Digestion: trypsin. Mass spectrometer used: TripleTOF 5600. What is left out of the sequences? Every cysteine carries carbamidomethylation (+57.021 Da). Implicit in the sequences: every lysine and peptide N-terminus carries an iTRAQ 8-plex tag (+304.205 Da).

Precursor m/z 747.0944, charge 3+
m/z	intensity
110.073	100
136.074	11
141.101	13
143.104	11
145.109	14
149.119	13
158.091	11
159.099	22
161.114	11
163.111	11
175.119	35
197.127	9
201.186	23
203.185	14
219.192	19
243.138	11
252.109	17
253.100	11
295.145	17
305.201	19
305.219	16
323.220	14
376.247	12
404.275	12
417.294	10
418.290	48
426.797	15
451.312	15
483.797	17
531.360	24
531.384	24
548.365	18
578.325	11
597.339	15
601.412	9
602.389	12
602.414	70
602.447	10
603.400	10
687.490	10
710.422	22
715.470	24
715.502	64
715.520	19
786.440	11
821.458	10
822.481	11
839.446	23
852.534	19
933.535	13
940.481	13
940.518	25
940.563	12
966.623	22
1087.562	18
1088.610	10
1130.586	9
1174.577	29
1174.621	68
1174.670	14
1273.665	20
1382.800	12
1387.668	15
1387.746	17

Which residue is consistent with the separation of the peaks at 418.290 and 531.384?
Delta = 113.094; match: leucine or isoleucine (L/I) (residue mass 113.084).

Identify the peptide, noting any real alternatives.
LLALHNVSFTELLTAHR (confidence 0.99)

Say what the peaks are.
{"110.073": "H immonium", "158.091": "y1-NH3", "175.119": "y1", "252.109": "int. HN", "295.145": "y2-NH3", "418.290": "b1", "483.797": "b6++", "531.384": "b2", "597.339": "y5", "602.414": "b3", "710.422": "y6", "715.502": "b4", "821.458": "y7-H2O", "940.518": "y8", "1174.621": "y10", "1273.665": "y11", "1382.800": "b10-H2O", "1387.746": "y12"}